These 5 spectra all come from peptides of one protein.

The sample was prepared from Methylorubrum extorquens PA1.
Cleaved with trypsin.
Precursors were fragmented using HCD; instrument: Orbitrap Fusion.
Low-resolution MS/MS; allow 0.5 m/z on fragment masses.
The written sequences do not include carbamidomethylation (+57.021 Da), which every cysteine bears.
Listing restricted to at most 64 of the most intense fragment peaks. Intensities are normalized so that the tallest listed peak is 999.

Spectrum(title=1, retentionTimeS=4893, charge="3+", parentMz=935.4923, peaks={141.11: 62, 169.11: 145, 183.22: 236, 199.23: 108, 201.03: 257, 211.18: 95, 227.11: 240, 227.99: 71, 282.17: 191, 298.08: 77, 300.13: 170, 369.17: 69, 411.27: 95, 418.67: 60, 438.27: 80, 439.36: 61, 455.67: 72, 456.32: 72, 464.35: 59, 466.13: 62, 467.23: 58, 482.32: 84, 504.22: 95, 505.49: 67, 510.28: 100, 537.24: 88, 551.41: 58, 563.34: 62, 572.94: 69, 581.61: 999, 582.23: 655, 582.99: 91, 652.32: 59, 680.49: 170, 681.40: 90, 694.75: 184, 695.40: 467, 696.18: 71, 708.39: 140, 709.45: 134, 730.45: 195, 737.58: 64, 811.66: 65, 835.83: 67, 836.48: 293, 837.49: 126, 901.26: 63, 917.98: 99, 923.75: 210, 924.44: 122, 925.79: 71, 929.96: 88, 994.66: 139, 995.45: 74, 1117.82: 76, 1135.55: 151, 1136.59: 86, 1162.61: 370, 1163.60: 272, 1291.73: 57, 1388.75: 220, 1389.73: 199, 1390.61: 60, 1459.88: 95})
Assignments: b2-H2O at 183.22; b4(2+) at 199.23; b2 at 201.03; b3-H2O at 282.17; b3 at 300.13; y4 at 504.22; y11(2+) at 581.61; b7 at 680.49; b7 M+1 at 681.40; y6 at 708.39; y14(2+) at 730.45; b8 at 737.58; y16(2+) at 835.83; y7 or b9 at 836.48; y9 at 994.66; b12 at 1135.55; b12 M+1 at 1136.59; y11 at 1162.61; y11 M+1 at 1163.60; y12 at 1291.73; y13 at 1388.75; y13 M+1 at 1389.73; y14 at 1459.88
Top candidate: EAVPVAIGVQGNPIAPEPAASQGFTVER
Confidence in the match: very strong

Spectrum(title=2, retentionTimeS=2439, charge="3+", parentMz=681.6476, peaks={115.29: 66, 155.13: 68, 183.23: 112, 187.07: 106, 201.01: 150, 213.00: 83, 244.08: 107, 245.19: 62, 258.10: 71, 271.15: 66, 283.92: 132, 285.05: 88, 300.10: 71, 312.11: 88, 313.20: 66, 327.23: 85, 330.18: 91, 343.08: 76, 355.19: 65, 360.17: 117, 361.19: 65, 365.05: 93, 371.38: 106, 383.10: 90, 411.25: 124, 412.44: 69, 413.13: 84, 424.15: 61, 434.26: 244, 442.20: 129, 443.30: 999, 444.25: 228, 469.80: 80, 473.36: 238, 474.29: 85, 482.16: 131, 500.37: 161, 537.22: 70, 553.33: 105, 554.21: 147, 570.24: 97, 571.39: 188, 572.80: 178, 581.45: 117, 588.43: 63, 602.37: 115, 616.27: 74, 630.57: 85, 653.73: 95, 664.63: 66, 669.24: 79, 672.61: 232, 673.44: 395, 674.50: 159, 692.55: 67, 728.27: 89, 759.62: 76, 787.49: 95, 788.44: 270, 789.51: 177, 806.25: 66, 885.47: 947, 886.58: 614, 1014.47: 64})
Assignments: b2 at 201.01; b3-H2O at 312.11; b3 at 330.18; y3 at 360.17; b4-H2O at 411.25; y8(2+) at 443.30; y4 at 473.36; y4 M+1 at 474.29; b5 at 500.37; b6-H2O at 553.33; b6 at 571.39; y5 at 602.37; y6 at 673.44; y6 M+1 at 674.50; y7 at 788.44; y7 M+1 at 789.51; y8 at 885.47; y8 M+1 at 886.58; y9 at 1014.47
Top candidate: EAEVAAQSEGGEPDAELNAR
Confidence in the match: very strong

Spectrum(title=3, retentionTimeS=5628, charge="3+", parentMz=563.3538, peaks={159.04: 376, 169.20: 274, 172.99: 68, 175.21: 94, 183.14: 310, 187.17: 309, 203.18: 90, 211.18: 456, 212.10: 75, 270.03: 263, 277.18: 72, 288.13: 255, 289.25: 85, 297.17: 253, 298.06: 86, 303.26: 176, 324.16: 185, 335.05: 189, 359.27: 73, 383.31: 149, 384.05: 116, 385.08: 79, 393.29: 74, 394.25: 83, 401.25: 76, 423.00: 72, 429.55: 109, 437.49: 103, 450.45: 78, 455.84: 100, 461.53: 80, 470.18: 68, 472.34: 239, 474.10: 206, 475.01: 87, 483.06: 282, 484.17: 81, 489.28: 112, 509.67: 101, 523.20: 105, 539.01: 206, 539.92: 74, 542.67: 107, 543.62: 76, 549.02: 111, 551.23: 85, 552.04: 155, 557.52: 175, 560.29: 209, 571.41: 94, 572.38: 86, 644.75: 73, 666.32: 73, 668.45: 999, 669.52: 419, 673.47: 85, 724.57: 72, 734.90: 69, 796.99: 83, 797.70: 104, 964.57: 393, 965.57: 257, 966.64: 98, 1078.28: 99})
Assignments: a2 at 159.04; y1 at 175.21; b2 at 187.17; b3 or y2 at 288.13; y3 at 359.27; b4-H2O at 383.31; b4 at 401.25; y4 at 472.34; y9(2+) at 483.06; p-H2O(3+) at 557.52; y5 at 571.41; y12(2+) at 644.75; y6 at 668.45; y6 M+1 at 669.52; b7 at 724.57; y9 at 964.57; y9 M+1 at 965.57
Top candidate: SVTLPILPAQPVLAIR
Confidence in the match: very strong

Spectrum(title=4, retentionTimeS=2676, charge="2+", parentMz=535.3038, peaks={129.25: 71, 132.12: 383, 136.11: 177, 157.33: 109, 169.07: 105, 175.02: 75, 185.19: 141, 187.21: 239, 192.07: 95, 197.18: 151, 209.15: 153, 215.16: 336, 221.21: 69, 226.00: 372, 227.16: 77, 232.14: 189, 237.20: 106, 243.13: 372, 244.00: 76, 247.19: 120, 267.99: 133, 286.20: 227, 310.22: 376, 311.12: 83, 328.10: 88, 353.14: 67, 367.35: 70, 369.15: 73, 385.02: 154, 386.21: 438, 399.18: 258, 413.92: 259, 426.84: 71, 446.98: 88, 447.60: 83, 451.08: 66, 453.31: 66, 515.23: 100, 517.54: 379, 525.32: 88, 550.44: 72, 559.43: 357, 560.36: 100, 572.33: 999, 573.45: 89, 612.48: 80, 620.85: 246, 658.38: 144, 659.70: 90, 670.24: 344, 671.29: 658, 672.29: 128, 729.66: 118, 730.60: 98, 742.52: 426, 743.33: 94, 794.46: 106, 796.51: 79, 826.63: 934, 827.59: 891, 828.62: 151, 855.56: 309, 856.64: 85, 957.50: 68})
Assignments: y1 at 175.02; a2 at 187.21; b2-H2O at 197.18; b2 at 215.16; y2 at 232.14; b3-H2O at 310.22; b3 at 328.10; y4-NH3 at 369.15; y4 at 386.21; b4 at 399.18; y5 at 515.23; y6 at 572.33; y6 M+1 at 573.45; y7 at 671.29; y7 M+1 at 672.29; y8 at 742.52; y8 M+1 at 743.33; y9 at 855.56; y9 M+1 at 856.64
Top candidate: ITLAVGEPGGR
Confidence in the match: very strong

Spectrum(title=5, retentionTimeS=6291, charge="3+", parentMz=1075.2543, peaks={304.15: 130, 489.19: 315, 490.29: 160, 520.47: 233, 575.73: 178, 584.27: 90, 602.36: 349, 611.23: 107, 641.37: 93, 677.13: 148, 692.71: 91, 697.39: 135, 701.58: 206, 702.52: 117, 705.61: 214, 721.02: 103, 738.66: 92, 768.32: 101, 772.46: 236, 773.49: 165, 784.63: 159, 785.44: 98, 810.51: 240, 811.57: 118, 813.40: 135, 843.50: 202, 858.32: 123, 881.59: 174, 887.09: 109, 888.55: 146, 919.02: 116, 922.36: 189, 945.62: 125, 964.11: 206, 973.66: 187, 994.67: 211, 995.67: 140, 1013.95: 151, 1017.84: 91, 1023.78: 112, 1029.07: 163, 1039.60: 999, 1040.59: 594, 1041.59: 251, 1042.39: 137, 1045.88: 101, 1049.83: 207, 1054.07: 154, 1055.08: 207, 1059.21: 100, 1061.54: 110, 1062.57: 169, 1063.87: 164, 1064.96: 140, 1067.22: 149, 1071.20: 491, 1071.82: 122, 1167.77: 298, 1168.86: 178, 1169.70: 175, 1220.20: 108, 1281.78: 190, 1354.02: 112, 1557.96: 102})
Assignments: y2 at 304.15; y4 at 489.19; y10(2+) at 520.47; y5 at 602.36; b13(2+) or y12(2+) at 641.37; b14(2+) at 677.13; b7 at 697.39; b15(2+) at 705.61; y7 at 772.46; b8 at 810.51; b8 M+1 at 811.57; y8 at 843.50; b9 at 881.59; b19(2+) at 922.36; b10 at 994.67; b10 M+1 at 995.67; b21(2+) at 1029.07; y10 at 1039.60; y10 M+1 at 1040.59; y11 at 1167.77; y11 M+1 at 1168.86; b13 at 1281.78
Top candidate: LRDGAALLALSAEAGFSQATLQPVAAVLGQER
Confidence in the match: very strong

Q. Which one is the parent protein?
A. Alpha-2-macroglobulin family protein (KEC54_08140, A0AAX3WL24).